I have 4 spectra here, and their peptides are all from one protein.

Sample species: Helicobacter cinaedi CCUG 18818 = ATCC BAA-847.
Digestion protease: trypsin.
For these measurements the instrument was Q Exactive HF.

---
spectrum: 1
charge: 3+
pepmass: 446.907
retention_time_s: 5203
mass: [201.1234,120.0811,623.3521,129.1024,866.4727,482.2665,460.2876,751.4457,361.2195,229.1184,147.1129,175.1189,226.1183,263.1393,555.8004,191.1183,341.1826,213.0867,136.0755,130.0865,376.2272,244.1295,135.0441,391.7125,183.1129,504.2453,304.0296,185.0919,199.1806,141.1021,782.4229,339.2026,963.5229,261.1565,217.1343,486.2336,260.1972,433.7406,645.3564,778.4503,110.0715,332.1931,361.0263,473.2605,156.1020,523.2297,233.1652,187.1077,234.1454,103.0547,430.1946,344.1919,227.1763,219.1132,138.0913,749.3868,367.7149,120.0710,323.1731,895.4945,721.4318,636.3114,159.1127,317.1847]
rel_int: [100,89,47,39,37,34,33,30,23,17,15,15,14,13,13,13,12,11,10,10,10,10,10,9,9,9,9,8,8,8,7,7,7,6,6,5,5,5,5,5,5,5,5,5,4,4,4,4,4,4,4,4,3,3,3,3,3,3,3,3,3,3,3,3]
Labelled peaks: 201.1234 a2, 120.0811 immonium F, 623.3521 y5, 866.4727 y7, 482.2665 y8 2+, 460.2876 y4, 751.4457 y6, 361.2195 y3, 229.1184 b2, 175.1189 y1, 263.1393 int(YV), 555.8004 y9 2+, 341.1826 int(PDK), 213.0867 int(PD), 136.0755 immonium Y, 376.2272 y6 2+, 244.1295 int(DK), 504.2453 int(PDKY), 185.0919 int(PD-CO), 963.5229 y8, 433.7406 y7 2+, 473.2605 y8-H2O 2+, 187.1077 int(VS), 344.1919 y3-NH3, 367.7149 y6-NH3 2+, 159.1127 int(VS-CO)
Best hit: DLFPDKYVSVR
Chance of being right: 0.99
Competing matches: none

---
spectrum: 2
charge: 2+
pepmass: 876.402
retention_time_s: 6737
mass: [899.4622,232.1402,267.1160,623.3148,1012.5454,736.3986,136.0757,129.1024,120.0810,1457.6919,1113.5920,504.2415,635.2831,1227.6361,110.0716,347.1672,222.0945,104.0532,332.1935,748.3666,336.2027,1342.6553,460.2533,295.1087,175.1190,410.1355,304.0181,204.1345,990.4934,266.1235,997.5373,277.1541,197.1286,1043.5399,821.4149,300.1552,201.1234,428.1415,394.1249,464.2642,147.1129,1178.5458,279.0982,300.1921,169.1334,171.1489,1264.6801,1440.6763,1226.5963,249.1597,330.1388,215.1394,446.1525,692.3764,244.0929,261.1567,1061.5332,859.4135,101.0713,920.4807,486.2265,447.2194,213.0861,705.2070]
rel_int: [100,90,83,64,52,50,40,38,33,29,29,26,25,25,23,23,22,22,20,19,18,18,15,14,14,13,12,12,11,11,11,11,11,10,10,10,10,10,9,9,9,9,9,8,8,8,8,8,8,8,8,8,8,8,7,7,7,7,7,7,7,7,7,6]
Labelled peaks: 899.4622 y7, 232.1402 y2, 267.1160 a2, 623.3148 y5, 1012.5454 y8, 736.3986 y6, 136.0757 immonium Y, 1457.6919 y12, 1113.5920 y9, 1227.6361 y10, 347.1672 y3, 104.0532 immonium M, 1342.6553 y11, 460.2533 y4, 295.1087 b2, 175.1190 y1, 410.1355 b3, 277.1541 int(LY), 197.1286 int(TL-H2O), 394.1249 int(YDD), 279.0982 int(YD), 1440.6763 y12-NH3, 249.1597 int(LY-CO), 330.1388 y3-NH3, 215.1394 int(TL), 446.1525 int(DDNT)
Best hit: MYDDNTLYIYIDGR
Chance of being right: 0.99
Competing matches: none

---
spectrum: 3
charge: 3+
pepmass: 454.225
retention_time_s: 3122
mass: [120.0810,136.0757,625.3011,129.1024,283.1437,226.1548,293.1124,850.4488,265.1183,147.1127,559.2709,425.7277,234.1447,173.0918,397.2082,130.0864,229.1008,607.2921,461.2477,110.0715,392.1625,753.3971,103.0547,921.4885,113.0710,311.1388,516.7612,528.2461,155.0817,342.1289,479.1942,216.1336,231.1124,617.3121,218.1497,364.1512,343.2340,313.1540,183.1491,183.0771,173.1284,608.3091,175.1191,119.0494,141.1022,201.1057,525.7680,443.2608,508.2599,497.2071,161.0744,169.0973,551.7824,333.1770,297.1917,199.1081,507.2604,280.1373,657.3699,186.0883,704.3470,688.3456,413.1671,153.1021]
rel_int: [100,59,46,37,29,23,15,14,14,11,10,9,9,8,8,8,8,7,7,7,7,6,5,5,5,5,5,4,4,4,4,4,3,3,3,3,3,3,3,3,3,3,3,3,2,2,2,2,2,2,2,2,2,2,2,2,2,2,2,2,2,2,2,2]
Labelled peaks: 120.0810 immonium F, 136.0757 immonium Y, 625.3011 y5, 129.1024 y1-H2O, 283.1437 a2, 226.1548 int(PK), 293.1124 int(YE), 850.4488 y7, 265.1183 int(YE-CO), 147.1127 y1, 425.7277 y7 2+, 234.1447 y2, 397.2082 y3, 130.0864 y1-NH3, 229.1008 int(PM), 461.2477 y8 2+, 392.1625 int(PMY), 753.3971 y6, 921.4885 y8, 311.1388 b2, 516.7612 y9-H2O 2+, 528.2461 y4, 479.1942 int(PMYS), 216.1336 y2-H2O, 617.3121 int(PKPMY), 364.1512 int(YEA), 313.1540 y5 2+, 141.1022 int(AP-CO), 201.1057 int(PM-CO), 525.7680 y9 2+, 169.0973 int(AP), 297.1917 int(APK), 199.1081 y3 2+, 704.3470 int(PKPMYS)
Best hit: FYEAPKPMYSK
Chance of being right: 0.99
Competing matches: none

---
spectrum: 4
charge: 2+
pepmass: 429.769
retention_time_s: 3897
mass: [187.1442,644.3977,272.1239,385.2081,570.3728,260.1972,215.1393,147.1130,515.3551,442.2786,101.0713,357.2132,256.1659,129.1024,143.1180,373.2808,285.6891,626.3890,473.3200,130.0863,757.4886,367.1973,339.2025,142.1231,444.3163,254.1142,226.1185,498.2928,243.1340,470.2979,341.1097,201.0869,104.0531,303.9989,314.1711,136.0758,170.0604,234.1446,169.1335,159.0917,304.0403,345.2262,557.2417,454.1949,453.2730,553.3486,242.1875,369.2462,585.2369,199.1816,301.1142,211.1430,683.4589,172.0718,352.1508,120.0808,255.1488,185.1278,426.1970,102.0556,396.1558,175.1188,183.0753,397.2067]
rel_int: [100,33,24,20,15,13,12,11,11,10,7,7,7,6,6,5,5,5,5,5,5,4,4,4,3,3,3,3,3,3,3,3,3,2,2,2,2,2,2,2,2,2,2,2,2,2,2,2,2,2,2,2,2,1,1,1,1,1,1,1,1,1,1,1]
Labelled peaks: 187.1442 a2, 644.3977 y6, 272.1239 int(EAA), 385.2081 int(LEAA), 260.1972 y2, 215.1393 b2, 147.1130 y1, 515.3551 y5, 256.1659 int(AAL), 129.1024 y1-H2O, 373.2808 y3, 626.3890 y6-H2O, 130.0863 y1-NH3, 757.4886 y7, 444.3163 y4, 254.1142 int(EAA-H2O), 243.1340 int(LE), 201.0869 int(EA), 314.1711 int(LEA), 242.1875 y2-H2O, 185.1278 int(AL), 102.0556 immonium E, 183.0753 int(EA-H2O), 397.2067 b4-H2O
Best hit: TLEAALIK
Chance of being right: 0.99
Competing matches: none

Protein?
RNA-binding protein KhpB N-terminal domain-containing protein (HCBAA847_1196, A0AAI8QH48).

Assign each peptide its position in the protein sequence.
TLEAALIK (8-15), FYEAPKPMYSK (140-150), MYDDNTLYIYIDGR (182-195), DLFPDKYVSVR (278-288).

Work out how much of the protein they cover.
covered=44; length=304 residues; coverage=14%